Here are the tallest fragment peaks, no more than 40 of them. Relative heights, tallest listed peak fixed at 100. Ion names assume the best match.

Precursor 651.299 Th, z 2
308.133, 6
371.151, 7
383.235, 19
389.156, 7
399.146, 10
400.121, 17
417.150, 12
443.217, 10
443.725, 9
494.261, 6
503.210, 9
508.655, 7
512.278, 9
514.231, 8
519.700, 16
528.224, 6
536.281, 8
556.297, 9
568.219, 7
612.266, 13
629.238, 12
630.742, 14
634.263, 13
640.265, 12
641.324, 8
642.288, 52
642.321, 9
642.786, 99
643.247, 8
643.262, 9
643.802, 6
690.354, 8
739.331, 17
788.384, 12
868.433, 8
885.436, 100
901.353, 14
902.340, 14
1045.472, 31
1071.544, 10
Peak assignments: 383.235 [y(3)]; 389.156 [a(3)]; 400.121 [b(3)-NH3]; 417.150 [b(3)]; 443.217 [y(7)++]; 494.261 [y(4)-H2O]; 503.210 [internal PFEE]; 512.278 [y(4)]; 514.231 [y(8)-H2O++]; 519.700 [b(8)-H2O++]; 640.265 [internal PFEEH]; 641.324 [y(5)]; 642.288 [p-H2O++]; 642.786 [p-NH3++]; 643.262 [b(5)-H2O]; 739.331 [internal PFEEHV]; 788.384 [y(6)]; 885.436 [y(7)]; 1045.472 [y(8)]
Proposed peptide: QQC[Carbamidomethyl]PFEEHVK (0.99)
PTMs: carbamidomethylation on C3 | Chemical formula: C56H84N16O18S | Calculated mass: 1300.5870 Da | Bond coverage: 6 of 9 | Neutral mass: 1300.583 Da | Peptide ends: one end was not made by the enzyme | Stretches of unproven order: H8-K10

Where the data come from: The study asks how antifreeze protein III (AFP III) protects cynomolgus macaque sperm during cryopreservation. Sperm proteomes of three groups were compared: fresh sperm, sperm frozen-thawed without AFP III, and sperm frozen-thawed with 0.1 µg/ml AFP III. Sample conditions: organism: Macaca fascicularis; material: sperm. Proteins were subjected to digestion with trypsin. What were the spectra measured on? timsTOF Pro.